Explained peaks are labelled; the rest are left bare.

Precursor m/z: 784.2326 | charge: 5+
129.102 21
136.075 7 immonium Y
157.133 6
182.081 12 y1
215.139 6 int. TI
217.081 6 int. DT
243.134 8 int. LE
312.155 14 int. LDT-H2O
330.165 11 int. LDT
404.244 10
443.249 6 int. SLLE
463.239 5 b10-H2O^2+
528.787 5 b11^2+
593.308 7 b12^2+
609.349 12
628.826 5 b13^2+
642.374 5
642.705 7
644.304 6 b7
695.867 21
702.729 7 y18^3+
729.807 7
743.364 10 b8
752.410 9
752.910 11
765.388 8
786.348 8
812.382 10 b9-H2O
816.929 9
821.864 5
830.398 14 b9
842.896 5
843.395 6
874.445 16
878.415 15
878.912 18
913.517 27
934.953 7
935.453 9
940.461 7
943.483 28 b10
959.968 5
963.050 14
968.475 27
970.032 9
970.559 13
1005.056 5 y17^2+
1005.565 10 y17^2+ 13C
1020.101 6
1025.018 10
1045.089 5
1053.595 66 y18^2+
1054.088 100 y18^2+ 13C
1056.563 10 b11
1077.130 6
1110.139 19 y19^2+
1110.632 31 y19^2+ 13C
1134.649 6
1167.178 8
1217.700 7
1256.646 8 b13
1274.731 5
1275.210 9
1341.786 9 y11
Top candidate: KEGNASGVSLLEALDTILPPTRPTDKPLRLPLQDVY
Confidence in the match: 0.90
Runners-up: none
Modified residues: none; Formula: C175H290N46O55; Calculated monoisotopic mass: 3916.1310 Da; Mass error: -1.1 ppm; Share of listed intensity explained: 53%; Backbone bonds with an ion: 12 of 35; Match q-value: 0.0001; Observed mass: 3916.127 Da

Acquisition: Sample: Homo sapiens. Sample conditions: material: frontal cortex; clinical group: Alzheimer's disease. The protein sample was treated with Lys-N for digestion. Mass spectrometer: Orbitrap Eclipse. Fragmentation method: HCD.